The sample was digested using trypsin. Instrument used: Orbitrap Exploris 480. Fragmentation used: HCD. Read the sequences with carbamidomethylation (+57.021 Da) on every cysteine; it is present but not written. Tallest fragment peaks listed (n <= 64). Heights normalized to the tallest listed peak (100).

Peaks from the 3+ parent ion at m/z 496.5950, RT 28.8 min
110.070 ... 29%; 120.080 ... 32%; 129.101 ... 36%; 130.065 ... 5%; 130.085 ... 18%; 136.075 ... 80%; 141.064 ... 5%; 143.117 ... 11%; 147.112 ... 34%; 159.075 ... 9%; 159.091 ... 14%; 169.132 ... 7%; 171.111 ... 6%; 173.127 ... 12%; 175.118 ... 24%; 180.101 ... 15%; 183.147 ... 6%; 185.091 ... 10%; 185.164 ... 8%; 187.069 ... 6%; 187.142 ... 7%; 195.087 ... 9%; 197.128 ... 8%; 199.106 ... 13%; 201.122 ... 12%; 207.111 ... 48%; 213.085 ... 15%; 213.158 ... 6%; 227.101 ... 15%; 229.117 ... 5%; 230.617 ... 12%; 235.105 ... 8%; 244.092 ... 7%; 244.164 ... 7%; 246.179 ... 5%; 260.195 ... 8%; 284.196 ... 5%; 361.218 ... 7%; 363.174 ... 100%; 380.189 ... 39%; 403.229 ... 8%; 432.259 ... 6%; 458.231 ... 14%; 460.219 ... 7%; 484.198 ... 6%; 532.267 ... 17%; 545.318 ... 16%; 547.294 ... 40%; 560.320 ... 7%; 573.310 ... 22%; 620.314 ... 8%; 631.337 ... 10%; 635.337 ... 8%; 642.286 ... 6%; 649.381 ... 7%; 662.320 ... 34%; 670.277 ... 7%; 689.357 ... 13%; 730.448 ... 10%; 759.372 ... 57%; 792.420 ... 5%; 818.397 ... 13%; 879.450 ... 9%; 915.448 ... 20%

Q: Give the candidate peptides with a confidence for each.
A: HGPAPIPEEGAWVK - very high

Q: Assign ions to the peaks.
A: imm H 110.070, y1-H2O 129.101, y1-NH3 130.085, y1 147.112, imm W 159.091, b2 195.087, b5²⁺ 230.617, y2 246.179, b4 363.174, y3 432.259, y8²⁺ 458.231, internal PEEGA 484.198, a6 545.318, y5 560.320, b6 573.310, b13-H2O²⁺ 662.320, internal PEEGAW 670.277, y6 689.357, y7 818.397, y8 915.448

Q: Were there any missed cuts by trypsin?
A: None present.

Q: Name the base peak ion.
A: The ion b4 gives the peak at m/z 363.174; it corresponds to the first 4 residues (HGPA), charge 1+.

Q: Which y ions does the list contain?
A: y1, y2, y3, y5, y6, y7 and y8.

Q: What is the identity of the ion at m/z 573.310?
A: For m/z 573.310, the assignment is b6: the first 6 residues (HGPAPI), charge 1+.